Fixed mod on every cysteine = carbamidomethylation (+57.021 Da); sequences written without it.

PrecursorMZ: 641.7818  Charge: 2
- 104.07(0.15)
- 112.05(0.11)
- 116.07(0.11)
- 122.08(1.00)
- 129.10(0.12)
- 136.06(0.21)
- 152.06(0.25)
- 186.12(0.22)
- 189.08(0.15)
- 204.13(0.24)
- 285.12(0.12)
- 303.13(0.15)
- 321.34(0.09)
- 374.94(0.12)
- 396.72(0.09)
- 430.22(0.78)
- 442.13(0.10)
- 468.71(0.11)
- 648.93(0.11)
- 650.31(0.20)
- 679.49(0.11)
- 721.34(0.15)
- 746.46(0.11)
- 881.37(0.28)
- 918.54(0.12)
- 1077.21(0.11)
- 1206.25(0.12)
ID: STNVCAGYPEGK
Match probability: 0.99
Mods: only the fixed ones
Error: -13.2 ppm
Explained intensity: 44%
Cleavages seen: 7 of 11
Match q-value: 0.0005
Precursor neutral mass: 1281.549 Da
Peak assignments: 430.22 is y4, 881.37 is y8, 204.13 is y2, 186.12 is y2-H2O, 650.31 is y6, 189.08 is b2, 721.34 is y7, 303.13 is b3, 129.10 is y1-H2O, 285.12 is b3-H2O

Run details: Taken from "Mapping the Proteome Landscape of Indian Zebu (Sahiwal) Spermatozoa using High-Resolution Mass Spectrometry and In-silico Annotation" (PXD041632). The biological material was derived from Bos taurus. Sample conditions: strain: Sahiwal; material: spermatozoa. Digestion was done with trypsin. Instrument | maXis.